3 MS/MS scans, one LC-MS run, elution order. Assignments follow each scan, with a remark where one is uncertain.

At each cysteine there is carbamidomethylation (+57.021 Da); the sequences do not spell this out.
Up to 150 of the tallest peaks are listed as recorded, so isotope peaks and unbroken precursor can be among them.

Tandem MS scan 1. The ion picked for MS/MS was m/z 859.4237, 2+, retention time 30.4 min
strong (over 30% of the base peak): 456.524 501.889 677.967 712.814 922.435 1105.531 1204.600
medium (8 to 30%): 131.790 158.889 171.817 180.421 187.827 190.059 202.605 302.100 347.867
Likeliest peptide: EGDIVVCGQCRPLSK (confidence 0.60)
Measured neutral mass: 1716.833 Da
Peak annotations: b3 at 302.100; y9 at 1105.531; y10 at 1204.600

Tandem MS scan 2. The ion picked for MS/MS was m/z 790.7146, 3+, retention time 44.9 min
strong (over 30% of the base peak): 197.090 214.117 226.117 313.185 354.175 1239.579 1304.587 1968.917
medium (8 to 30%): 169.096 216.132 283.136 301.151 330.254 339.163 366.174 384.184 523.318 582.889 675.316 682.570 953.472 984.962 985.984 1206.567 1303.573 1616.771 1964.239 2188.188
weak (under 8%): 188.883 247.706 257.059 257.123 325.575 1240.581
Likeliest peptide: VNSTPQQPSKPLSSEDFFSM(+15.99)K (confidence 0.90)
Calculated mass: 2369.1209 Da
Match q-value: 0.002
Measured neutral mass: 2369.122 Da
Residues whose order the peaks leave open: V1-N2, P5-K10, P11-D16, F17-K21
Peak annotations: b2-NH3 at 197.090; b2 at 214.117; b3-H2O at 283.136; b3 at 301.151; internal-PSK at 313.185; internal-PQQ at 354.175; b4-H2O at 384.184; internal-PSKPL at 523.318; y5 at 675.316; y17^2 at 984.962; y11-CH4SO at 1239.579; y11-CH4SO isotope at 1240.581; y11 at 1303.573; y17 at 1968.917

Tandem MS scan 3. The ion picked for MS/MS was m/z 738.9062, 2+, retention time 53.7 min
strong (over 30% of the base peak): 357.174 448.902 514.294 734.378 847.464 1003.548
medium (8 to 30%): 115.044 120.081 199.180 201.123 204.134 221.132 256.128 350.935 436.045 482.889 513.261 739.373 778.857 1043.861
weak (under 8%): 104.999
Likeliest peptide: SSVTVGVIGYPNVGK (confidence 0.90)
Calculated mass: 1475.7984 Da
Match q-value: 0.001
Measured neutral mass: 1475.798 Da
Residues whose order the peaks leave open: S1-V5, G6-V7, G9-Y10, P11-V13, G14-K15
Peak annotations: internal-VT at 201.123; y2 at 204.134; b3-H2O at 256.128; b4-H2O at 357.174; b6-H2O at 513.261; y5 at 514.294; y7 at 734.378; y8 at 847.464; y10 at 1003.548

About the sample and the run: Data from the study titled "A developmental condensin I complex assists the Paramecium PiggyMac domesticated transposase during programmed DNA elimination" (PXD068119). The sample derives from Paramecium tetraurelia. The study asks how the Paramecium PiggyMac (Pgm) domesticated transposase and its PgmL partners are targeted during programmed DNA elimination. Proximity labelling proteomes of Pgm and PgmL4a revealed condensin I subunits, and immunoprecipitations of a developmental condensin tested its physical links to the cleavage machinery. Protease used: trypsin. Source instrument: timsTOF Pro 2.